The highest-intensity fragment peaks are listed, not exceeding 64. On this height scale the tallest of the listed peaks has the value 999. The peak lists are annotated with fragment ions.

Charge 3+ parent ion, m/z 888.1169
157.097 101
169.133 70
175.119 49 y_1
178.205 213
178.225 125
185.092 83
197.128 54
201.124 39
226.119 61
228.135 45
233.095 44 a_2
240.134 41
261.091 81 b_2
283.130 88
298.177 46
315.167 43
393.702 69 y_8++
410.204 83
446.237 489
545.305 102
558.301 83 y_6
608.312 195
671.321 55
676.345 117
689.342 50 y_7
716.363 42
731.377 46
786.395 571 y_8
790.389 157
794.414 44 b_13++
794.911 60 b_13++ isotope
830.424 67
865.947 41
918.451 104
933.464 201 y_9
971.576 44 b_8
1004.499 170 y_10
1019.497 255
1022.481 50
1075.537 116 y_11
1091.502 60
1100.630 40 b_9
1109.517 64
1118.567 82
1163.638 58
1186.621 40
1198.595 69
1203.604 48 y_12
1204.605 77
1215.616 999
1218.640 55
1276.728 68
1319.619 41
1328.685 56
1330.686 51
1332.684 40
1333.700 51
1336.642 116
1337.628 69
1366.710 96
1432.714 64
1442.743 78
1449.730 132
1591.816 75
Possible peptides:
1) MEVTRKLLETEEQAAFPMGGATPR	99%
Modifications: none | Molecular formula: C114H188N32O37S2 | Calculated monoisotopic mass: 2661.3255 Da | Error: +1.3 ppm | Taxon: Macaca mulatta | Precursor neutral mass: 2661.329 Da
Apparently also in the isolation window: SPPQPQKVTSLLGC[Carbamidomethyl]TY, 2+, precursor 888.45. Ions: b_2 at 185.092, y_2 at 283.130, b_4 at 410.204, b_11 at 1163.638, b_12 at 1276.728, y_12 at 1366.710, y_14 at 1591.816

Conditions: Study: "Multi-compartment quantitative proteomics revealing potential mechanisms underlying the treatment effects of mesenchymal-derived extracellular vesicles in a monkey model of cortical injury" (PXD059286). The material is from Macaca mulatta. Recorded for this sample: material: depleted plasma; health: cortical injury of primary motor cortex; time: 14 days after injury (before second infusion). Digestion protease: trypsin. The instrument was Orbitrap Fusion Lumos, and the fragmentation method was HCD.